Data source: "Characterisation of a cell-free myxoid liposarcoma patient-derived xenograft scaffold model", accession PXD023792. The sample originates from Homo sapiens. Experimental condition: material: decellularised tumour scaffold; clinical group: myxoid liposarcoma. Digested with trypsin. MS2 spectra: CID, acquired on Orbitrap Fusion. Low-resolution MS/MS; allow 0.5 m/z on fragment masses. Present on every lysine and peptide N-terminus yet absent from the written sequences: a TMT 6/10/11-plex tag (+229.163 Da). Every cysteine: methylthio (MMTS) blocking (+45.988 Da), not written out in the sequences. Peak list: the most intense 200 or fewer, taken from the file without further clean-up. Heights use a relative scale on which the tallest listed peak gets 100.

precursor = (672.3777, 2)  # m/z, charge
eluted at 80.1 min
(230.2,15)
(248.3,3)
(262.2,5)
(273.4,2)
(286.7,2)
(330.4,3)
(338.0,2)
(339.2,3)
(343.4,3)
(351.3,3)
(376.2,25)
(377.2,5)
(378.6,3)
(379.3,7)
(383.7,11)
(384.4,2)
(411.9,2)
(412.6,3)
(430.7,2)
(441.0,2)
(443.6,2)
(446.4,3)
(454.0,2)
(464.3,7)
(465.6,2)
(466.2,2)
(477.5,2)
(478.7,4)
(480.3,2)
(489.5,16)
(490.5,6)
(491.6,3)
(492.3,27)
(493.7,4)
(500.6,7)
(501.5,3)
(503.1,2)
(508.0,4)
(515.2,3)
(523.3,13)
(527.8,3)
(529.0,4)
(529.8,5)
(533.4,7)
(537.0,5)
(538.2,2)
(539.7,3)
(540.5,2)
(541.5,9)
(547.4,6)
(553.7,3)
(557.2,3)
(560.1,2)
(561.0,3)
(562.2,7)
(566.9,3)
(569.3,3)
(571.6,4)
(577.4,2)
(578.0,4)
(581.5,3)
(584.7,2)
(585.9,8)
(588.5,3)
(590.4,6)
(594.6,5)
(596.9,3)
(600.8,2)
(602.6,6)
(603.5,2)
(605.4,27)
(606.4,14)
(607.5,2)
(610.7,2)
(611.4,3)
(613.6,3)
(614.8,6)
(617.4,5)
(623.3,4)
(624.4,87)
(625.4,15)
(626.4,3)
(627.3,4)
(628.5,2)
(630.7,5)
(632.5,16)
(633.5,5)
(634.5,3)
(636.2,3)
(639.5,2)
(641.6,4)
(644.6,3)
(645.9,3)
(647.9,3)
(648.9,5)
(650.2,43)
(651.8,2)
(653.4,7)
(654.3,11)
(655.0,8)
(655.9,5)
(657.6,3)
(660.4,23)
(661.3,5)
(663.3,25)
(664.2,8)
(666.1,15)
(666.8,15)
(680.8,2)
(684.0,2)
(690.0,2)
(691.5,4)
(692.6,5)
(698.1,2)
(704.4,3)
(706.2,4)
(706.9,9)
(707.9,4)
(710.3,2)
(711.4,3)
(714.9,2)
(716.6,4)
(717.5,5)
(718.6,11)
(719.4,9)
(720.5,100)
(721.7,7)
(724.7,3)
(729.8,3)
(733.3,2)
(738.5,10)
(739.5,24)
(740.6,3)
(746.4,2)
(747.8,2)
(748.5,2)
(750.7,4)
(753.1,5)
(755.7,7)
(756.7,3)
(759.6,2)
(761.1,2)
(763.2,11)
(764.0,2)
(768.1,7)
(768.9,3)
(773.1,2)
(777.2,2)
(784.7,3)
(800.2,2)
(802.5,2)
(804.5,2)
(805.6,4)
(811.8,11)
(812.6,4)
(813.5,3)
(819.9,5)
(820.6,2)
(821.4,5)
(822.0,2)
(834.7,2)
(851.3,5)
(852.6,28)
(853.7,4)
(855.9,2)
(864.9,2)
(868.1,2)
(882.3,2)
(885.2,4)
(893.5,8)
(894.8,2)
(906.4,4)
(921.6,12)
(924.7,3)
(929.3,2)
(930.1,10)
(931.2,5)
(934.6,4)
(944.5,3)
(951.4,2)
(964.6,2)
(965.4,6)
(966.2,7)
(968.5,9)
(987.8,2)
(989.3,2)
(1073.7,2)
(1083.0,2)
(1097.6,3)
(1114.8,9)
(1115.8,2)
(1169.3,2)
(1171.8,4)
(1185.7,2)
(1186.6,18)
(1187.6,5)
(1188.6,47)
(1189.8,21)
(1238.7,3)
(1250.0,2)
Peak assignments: 376.2 is y1, 523.3 is y2, 624.4 is y3, 739.5 is y4, 852.6 is y5, 379.3 is b1, 492.3 is b2, 605.4 is b3, 720.5 is b4, 821.4 is b5, 968.5 is b6, 464.3 is a2, 577.4 is a3, 663.3 is precursor-H2O²⁺, 377.2 is y1 iso1, 606.4 is b3 iso1, 625.4 is y3 iso1, 740.6 is y4 iso1, 853.7 is y5 iso1
Peptide call: CLLDTFK
Confidence: 99%
PTMs: only the fixed ones; Formula: C55[13C]8H104N10[15N]2O15S2; Precursor error: +1.0 ppm; Matched intensity: 32%; Backbone bonds with an ion: 6 of 6; Source protein: Integrin-linked kinase-associated serine/threonine phosphatase 2C (ILKAP, Q9H0C8); Location: 190-196; Organism: Homo sapiens; Stretches of unproven order: none